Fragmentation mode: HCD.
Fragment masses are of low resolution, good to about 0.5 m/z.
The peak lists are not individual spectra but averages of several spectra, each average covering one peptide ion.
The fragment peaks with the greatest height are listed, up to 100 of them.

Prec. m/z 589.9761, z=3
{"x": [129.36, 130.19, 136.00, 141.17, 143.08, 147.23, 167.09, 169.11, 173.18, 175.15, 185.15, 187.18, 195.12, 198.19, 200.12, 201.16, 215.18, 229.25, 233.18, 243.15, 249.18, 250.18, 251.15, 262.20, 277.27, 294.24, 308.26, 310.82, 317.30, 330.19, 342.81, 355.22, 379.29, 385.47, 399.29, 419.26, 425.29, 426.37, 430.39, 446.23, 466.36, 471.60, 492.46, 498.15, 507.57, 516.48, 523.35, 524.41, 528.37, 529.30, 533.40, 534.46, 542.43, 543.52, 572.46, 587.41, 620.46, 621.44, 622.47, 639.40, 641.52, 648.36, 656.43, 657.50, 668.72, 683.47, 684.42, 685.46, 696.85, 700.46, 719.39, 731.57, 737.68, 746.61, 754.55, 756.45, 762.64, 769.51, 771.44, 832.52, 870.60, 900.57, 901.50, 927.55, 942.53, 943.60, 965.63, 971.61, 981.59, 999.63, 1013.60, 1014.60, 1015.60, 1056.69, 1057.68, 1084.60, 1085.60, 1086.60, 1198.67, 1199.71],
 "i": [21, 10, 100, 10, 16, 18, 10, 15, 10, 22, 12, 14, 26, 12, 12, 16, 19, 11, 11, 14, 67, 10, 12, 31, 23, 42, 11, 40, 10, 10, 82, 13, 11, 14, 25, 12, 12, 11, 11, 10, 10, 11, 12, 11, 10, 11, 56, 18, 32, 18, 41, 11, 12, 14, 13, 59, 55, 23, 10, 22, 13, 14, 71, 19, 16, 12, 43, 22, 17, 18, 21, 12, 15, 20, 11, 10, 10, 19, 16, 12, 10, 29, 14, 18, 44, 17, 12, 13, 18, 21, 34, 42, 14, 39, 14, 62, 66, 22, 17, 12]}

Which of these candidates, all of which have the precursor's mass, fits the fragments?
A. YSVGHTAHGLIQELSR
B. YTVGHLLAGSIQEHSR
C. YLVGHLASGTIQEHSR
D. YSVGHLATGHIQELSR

Answer: C (YLVGHLASGTIQEHSR). Match counts for b and y ions: 4 for A, 12 for B, 24 for C and 5 for D.

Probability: 0.99
Identified fragments: 175.15 -> y1; 262.20 -> y2; 399.29 -> y3; 528.37 -> y4; 656.43 -> y5; 769.51 -> y6; 385.47 -> y6++; 870.60 -> y7; 927.55 -> y8; 1014.60 -> y9; 1085.60 -> y10; 543.52 -> y10++; 1198.67 -> y11; 668.72 -> y12++; 696.85 -> y13++; 746.61 -> y14++; 277.27 -> b2; 683.47 -> b6; 754.55 -> b7; 999.63 -> b10; 639.40 -> y5-NH3; 981.59 -> b10-H2O; 249.18 -> a2; 542.43 -> a5; 657.50 -> y5 M+1; 1015.60 -> y9 M+1; 1086.60 -> y10 M+1; 1199.71 -> y11 M+1